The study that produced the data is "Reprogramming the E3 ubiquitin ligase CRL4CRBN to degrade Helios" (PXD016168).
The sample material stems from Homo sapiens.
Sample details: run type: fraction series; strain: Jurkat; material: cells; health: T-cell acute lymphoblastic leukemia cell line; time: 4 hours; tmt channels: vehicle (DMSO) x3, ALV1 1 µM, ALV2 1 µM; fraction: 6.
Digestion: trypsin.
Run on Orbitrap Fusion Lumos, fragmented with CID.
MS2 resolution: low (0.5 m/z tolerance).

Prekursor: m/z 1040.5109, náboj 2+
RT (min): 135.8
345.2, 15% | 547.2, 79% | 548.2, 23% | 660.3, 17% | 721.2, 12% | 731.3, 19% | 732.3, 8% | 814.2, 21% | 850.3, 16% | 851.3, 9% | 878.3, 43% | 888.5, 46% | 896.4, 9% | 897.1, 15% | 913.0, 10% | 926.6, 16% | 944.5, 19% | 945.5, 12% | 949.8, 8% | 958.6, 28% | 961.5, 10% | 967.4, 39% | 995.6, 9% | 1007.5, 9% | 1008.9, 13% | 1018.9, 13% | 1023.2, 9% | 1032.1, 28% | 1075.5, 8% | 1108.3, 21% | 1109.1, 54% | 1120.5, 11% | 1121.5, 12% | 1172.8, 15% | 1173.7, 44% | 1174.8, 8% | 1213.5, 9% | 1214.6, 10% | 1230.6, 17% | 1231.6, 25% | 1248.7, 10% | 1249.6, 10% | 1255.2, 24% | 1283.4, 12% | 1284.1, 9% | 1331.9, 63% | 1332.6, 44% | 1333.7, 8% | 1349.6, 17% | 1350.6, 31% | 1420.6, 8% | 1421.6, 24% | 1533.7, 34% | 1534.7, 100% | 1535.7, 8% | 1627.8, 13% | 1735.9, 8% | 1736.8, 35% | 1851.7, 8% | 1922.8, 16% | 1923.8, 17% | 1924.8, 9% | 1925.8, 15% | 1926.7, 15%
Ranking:
#1 [TMT6plex]-DSDLATQNRPLWQC[Carbamidomethyl]F 0.99
Precursor error: +1.2 ppm
Bond coverage: 8 of 14
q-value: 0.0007
Source protein: Sister chromatid cohesion protein PDS5 homolog A (PDS5A, Q29RF7)
Taxon: Homo sapiens
Neutral mass: 2079.007 Da
Peptide ends: one end was not made by the enzyme
Order not fixed by the main ion series: S2-D3, N8-R9, P10-Q13, C14-F15
Peak assignments:
345.2, 15% [b1+] | 547.2, 79% [b3+] | 548.2, 23% [b3+ M+1] | 660.3, 17% [b4+] | 721.2, 12% [?] | 731.3, 19% [b5+] | 732.3, 8% [b5+ M+1] | 814.2, 21% [?] | 850.3, 16% [y6+] | 851.3, 9% [y6+ M+1] | 878.3, 43% [b13++] | 888.5, 46% [?] | 896.4, 9% [?] | 897.1, 15% [?] | 913.0, 10% [?] | 926.6, 16% [?] | 944.5, 19% [?] | 945.5, 12% [?] | 949.8, 8% [b14-NH3++] | 958.6, 28% [?] | 961.5, 10% [?] | 967.4, 39% [?] | 995.6, 9% [?] | 1007.5, 9% [?] | 1008.9, 13% [?] | 1018.9, 13% [?] | 1023.2, 9% [?] | 1032.1, 28% [?] | 1075.5, 8% [?] | 1108.3, 21% [?] | 1109.1, 54% [?] | 1120.5, 11% [y8+] | 1121.5, 12% [?] | 1172.8, 15% [?] | 1173.7, 44% [?] | 1174.8, 8% [?] | 1213.5, 9% [b9-NH3+] | 1214.6, 10% [?] | 1230.6, 17% [b9+] | 1231.6, 25% [y9-NH3+] | 1248.7, 10% [y9+] | 1249.6, 10% [?] | 1255.2, 24% [?] | 1283.4, 12% [?] | 1284.1, 9% [?] | 1331.9, 63% [?] | 1332.6, 44% [y10-NH3+] | 1333.7, 8% [y10-NH3+ M+1] | 1349.6, 17% [y10+] | 1350.6, 31% [?] | 1420.6, 8% [y11+] | 1421.6, 24% [?] | 1533.7, 34% [y12+] | 1534.7, 100% [?] | 1535.7, 8% [?] | 1627.8, 13% [?] | 1735.9, 8% [y14+] | 1736.8, 35% [?] | 1851.7, 8% [?] | 1922.8, 16% [?] | 1923.8, 17% [?] | 1924.8, 9% [?] | 1925.8, 15% [?] | 1926.7, 15% [?]